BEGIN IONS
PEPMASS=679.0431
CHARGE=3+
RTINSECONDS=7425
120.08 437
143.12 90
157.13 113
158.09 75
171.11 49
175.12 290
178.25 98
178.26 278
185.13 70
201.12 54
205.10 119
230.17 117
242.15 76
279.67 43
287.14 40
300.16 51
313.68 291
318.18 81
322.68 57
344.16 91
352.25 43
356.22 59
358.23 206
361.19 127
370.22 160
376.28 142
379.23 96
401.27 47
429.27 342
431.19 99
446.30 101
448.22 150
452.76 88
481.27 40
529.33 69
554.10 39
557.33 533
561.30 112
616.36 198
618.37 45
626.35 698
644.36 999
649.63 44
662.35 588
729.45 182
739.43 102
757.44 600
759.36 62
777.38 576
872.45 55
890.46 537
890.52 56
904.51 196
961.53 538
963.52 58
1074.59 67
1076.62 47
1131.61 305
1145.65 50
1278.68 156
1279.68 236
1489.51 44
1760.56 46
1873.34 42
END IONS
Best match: (tmt)-GAAQSIFGLAIDTLSGER [99%]
Modifications: a TMT 6/10/11-plex tag on the N-terminus
Chemical formula: C86[13C]4H148N23[15N]O29
Calculated mass: 2034.0949 Da
Share of listed intensity explained: 83%
Backbone bonds with an ion: 14 of 17
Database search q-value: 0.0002
Protein match: DUF4179 domain-containing protein (Dhaf_3597, B8FQS7)
Observed mass: 2034.107 Da
Order not fixed by the main ion series: G1-A2, L9-A10, G16-E17
Annotated peaks:
* 175.12 = y1+
* 361.19 = y3+
* 448.22 = y4+
* 561.30 = y5+
* 662.35 = y6+
* 777.38 = y7+
* 890.46 = y8+
* 1074.59 = y10+
* 1131.61 = y11+
* 1278.68 = y12+
* 358.23 = b2+
* 429.27 = b3+
* 557.33 = b4+
* 644.36 = b5+
* 757.44 = b6+
* 904.51 = b7+
* 961.53 = b8+
* 1145.65 = b10+
* 158.09 = y1-NH3+
* 287.14 = y2-NH3+
* 344.16 = y3-NH3+
* 431.19 = y4-NH3+
* 759.36 = y7-H2O+
* 872.45 = y8-H2O+
* 626.35 = b5-H2O+
* 739.43 = b6-H2O+
* 401.27 = a3+
* 529.33 = a4+
* 616.36 = a5+
* 729.45 = a6+
* 143.12 = int. GL-CO
* 157.13 = int. LA-CO
* 171.11 = int. GL
* 185.13 = int. LA
* 201.12 = int. SI
* 205.10 = int. FG
* 242.15 = int. GLA
* 300.16 = int. AID
* 318.18 = int. IFG
* 120.08 = imm(F)
* 230.17 = intact tag
* 1279.68 = y12+ isotope

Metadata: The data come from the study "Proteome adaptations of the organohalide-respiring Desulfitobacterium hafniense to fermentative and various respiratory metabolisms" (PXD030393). Derived from Desulfitobacterium hafniense DCB-2. Cleavage enzyme: trypsin. The mass spectrometer used was Orbitrap Fusion Lumos, with HCD as the fragmentation method.